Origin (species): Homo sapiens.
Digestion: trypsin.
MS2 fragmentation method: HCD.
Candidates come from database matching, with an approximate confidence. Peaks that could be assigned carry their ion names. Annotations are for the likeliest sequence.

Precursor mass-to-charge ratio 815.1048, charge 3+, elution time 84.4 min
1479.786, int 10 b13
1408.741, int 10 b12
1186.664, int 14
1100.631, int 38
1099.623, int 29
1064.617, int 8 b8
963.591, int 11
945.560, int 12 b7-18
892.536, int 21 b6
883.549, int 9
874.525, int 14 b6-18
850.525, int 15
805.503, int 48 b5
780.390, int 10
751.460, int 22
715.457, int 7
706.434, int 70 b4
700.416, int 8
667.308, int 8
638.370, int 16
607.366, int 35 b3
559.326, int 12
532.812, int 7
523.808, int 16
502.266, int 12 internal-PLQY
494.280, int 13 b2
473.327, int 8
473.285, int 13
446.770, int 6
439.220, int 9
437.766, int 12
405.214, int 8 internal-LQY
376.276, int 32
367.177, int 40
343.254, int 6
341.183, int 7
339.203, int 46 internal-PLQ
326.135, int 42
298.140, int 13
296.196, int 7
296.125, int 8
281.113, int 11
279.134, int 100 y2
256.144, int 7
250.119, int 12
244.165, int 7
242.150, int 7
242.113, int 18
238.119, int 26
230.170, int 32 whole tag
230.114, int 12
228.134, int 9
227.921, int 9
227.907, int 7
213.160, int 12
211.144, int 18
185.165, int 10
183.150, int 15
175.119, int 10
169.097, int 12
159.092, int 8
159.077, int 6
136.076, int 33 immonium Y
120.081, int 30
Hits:
- [TMT6plex]-YTIVVSATASDAAPLQYLAPY 90%
Elemental formula: C111[13C]4H176N23[15N]O34
Monoisotopic mass: 2442.2885 Da
Intensity explained: 41%
Cleavages seen: 9 of 20
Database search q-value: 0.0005
Protein: ATP synthase F(1) complex subunit alpha, mitochondrial (ATP5F1A, P25705)
Residues: 271-291
Order not shown by the fragments: Y1-T2, A7-T8, A9-A12, P14-A19, P20-Y21